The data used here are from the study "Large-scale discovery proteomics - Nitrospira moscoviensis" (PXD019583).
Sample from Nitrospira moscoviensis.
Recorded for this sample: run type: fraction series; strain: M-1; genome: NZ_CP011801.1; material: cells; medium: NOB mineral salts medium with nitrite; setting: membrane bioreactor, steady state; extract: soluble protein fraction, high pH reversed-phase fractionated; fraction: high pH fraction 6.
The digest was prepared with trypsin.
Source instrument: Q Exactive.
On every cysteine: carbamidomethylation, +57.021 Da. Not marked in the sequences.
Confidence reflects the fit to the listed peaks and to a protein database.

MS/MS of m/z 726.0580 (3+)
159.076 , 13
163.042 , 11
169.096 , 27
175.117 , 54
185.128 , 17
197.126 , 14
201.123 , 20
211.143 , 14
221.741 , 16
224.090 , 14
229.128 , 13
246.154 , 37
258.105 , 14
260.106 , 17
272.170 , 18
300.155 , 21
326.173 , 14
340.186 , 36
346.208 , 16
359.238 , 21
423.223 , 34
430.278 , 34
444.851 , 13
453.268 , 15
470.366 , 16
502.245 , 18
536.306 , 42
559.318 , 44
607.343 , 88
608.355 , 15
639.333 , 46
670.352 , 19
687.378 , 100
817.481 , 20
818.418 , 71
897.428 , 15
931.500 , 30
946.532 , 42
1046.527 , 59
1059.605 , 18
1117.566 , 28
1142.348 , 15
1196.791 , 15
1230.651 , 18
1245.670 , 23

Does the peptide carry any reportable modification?
The answer is no.

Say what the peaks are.
y1 +R at 175.117; y2 +A at 246.154; y3 +L at 359.238; y4 +A at 430.278; y5 +E at 559.318; y6 +Q at 687.378; y7 +M at 818.418; y8 +L at 931.500; y9 +D at 1046.527; y10 +A at 1117.566; y11 +L at 1230.651; b2 +AP at 169.096; b6 at 607.343; b8 +PL at 817.481; b9 +E at 946.532; b10 +L at 1059.605; b12 +AD at 1245.670; y2-NH3 at 229.128; y6-NH3 at 670.352; int(LA) at 185.128; int(PL) at 211.143; int(MQ) at 260.106; int(LAD) at 300.155; int(PLD) at 326.173; int(PLE) at 340.186; int(PPLD) at 423.223; int(IPLE) at 453.268; int(PPLDI) at 536.306; int(PLELAD) at 639.333

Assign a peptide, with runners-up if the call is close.
  APPLDIPLELADLMQEALAR (very strong)